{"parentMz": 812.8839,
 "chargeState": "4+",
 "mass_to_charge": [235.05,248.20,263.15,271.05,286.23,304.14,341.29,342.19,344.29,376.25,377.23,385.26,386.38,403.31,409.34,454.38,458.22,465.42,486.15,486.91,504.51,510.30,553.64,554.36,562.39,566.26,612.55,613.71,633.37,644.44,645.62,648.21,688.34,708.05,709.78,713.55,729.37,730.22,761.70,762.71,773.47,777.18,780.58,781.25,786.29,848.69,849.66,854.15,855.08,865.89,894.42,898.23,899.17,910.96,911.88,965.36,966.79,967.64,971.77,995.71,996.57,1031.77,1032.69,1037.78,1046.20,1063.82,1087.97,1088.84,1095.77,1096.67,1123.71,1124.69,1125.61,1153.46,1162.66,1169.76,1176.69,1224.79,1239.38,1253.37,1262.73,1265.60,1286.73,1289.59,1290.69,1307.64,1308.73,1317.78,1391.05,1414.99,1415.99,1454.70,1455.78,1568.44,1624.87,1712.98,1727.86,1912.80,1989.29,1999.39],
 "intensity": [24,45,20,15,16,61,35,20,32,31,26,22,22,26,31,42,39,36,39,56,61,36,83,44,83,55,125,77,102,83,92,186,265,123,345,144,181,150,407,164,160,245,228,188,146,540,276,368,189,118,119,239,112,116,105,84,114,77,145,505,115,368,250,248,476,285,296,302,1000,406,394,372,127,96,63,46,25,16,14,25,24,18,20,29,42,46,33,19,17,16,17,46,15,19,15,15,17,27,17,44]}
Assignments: {"y3": 385.26, "y5": 688.34, "y8^2": 465.42, "y12^2": 644.44, "y14^2": 761.70, "y16^2": 848.69, "y16^3": 566.26, "y17^2": 898.23, "y18^2": 971.77, "y18^3": 648.21, "y20^2": 1063.82, "y20^3": 709.78, "b5": 633.37, "b6": 780.58, "b7": 894.42, "b9": 1123.71, "b9^2": 562.39, "b11": 1307.64, "b12": 1454.70, "b15": 1727.86, "b11-H2O": 1289.59, "b11-NH3": 1290.69, "b11-H2O^2": 645.62, "b12 M+1": 1455.78}
Hits: {"(+42.01)-SRTDMFNNDPSFVSSPHSTGIPGSM(+15.99)RPLR": "65%", "(+42.01)-SRTDMFNNDPSFVSSPHSTGIP(+15.99)GSMRPLR": "5%"}
Positional isomers that this scan does not fully resolve.

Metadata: The sample derives from Arabidopsis thaliana. Protein digestion was performed with trypsin. Tandem mass spectra were obtained on LTQ Orbitrap Velos. Expect fragment mass errors of up to 0.5 m/z.